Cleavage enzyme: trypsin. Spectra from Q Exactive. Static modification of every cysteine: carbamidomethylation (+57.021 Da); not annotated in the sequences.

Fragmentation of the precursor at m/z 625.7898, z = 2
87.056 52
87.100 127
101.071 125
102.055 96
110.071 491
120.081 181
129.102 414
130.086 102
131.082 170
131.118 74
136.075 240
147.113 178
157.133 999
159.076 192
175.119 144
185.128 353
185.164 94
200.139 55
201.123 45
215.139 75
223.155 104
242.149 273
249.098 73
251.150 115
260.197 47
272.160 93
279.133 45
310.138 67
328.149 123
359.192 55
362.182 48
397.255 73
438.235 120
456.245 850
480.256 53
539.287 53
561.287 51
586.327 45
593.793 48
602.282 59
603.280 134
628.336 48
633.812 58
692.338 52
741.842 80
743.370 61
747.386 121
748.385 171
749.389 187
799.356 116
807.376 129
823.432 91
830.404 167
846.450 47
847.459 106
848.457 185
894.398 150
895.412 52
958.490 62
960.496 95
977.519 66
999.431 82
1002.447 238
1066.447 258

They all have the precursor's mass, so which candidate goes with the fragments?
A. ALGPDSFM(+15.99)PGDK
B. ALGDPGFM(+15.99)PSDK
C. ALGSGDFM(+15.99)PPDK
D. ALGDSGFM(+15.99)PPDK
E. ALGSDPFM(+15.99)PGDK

D = ALGDSGFM(+15.99)PPDK. Matching the b and y ions to the spectrum gives 4 for A, 5 for B, 7 for C, 9 for D and 5 for E.

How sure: confident
Peaks accounted for:
y1: 147.113
y3: 359.192
y4: 456.245
y5: 603.280
y7: 807.376
y8: 894.398
y10: 1066.447
b2: 185.128
b3: 242.149
y1-H2O: 129.102
y1-NH3: 130.086
y4-H2O: 438.235
y7-CH4SO: 743.370
y8-CH4SO: 830.404
y10-CH4SO: 1002.447
a2: 157.133
parent-CH4SO^2: 593.793
internal PPD: 310.138
imm. F: 120.081